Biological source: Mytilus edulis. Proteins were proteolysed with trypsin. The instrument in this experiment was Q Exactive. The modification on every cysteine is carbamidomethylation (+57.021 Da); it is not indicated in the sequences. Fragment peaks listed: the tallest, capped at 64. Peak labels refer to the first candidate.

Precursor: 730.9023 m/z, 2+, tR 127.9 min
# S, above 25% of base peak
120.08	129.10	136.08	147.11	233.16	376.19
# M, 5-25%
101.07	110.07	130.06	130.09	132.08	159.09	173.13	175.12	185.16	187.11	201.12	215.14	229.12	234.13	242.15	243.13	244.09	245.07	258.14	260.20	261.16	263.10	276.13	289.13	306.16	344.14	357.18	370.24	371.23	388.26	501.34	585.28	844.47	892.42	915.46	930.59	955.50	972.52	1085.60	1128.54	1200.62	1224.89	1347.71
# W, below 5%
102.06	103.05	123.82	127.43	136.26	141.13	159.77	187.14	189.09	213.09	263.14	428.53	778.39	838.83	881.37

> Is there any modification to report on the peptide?
No modifications to list.

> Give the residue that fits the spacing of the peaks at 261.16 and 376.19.
Spacing 115.03 -> aspartate (D), residue mass 115.03.

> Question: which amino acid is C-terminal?
K, lysine.

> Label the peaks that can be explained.
147.11 is y1 | 260.20 is y2 | 388.26 is y3 | 501.34 is y4 | 844.47 is y7 | 972.52 is y8 | 1347.71 is y11 | 261.16 is b2 | 376.19 is b3 | 129.10 is y1-H2O | 130.09 is y1-NH3 | 370.24 is y3-H2O | 371.23 is y3-NH3 | 955.50 is y8-NH3 | 233.16 is a2 | 201.12 is int. DL-CO | 229.12 is int. DL | 242.15 is int. LQ | 244.09 is int. QD | 245.07 is int. DE | 263.10 is int. FD | 344.14 is int. DEV | 357.18 is int. DLQ | 101.07 is imm. Q | 102.06 is imm. E | 120.08 is imm. F

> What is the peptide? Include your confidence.
IFDLQDEVLQLK (99%)

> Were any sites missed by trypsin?
There are none.

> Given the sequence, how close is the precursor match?
Taking 730.9034 as the calculated m/z, the error equals -1.5 ppm.

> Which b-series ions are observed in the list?
b2 and b3.

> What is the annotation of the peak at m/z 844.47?
m/z 844.47 is labelled y7, which refers to the last 7 residues (DEVLQLK), charge 1+.